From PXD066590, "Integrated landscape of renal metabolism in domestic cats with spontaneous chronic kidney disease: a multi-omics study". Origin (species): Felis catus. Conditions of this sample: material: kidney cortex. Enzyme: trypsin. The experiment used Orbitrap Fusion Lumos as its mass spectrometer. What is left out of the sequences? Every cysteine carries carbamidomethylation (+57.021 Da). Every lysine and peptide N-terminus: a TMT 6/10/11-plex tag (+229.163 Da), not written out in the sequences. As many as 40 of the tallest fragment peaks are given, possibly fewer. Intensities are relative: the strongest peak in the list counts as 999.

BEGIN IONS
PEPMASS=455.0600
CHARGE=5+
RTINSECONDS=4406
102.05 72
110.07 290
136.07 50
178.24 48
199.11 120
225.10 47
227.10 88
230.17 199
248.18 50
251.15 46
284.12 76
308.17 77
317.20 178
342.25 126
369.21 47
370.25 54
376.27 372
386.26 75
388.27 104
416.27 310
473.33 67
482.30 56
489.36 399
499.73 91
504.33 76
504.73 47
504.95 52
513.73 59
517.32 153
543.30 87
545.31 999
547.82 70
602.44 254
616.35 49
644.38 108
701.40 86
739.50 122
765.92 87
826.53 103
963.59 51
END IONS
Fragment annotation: 376.27 (y1 +K), 489.36 (y2 +L), 602.44 (y3 +L), 739.50 (y4 +H), 370.25 (y4++), 826.53 (y5 +S), 963.59 (y6 +H), 482.30 (y6++), 547.82 (y7++ +M), 616.35 (y8++ +H), 701.40 (y10++ +GL), 765.92 (y11++ +E), 543.30 (y12+++ +P), 317.20 (b1 +S), 416.27 (b2 +V), 545.31 (b3 +E), 644.38 (b4 +V), 388.27 (a2), 517.32 (a3), 199.11 (int PE-CO), 225.10 (int HS), 227.10 (int PE), 251.15 (int LH), 284.12 (int PEG), 308.17 (int GLH), 102.05 (imm(E)), 110.07 (imm(H)), 230.17 (cleaved tag)
Peptide call: SVEVPEGLHMHSHLLK (prob. 0.99)
Elemental formula: C96[13C]8H169N25[15N]2O27S
Calculated mass: 2270.2611 Da
Intensity explained: 86%
Backbone bonds with an ion: 14 of 15
Protein: 2-oxoadipate dehydrogenase complex component E1 (DHTKD1, A0ABI7Y358)
Protein's organism: Felis catus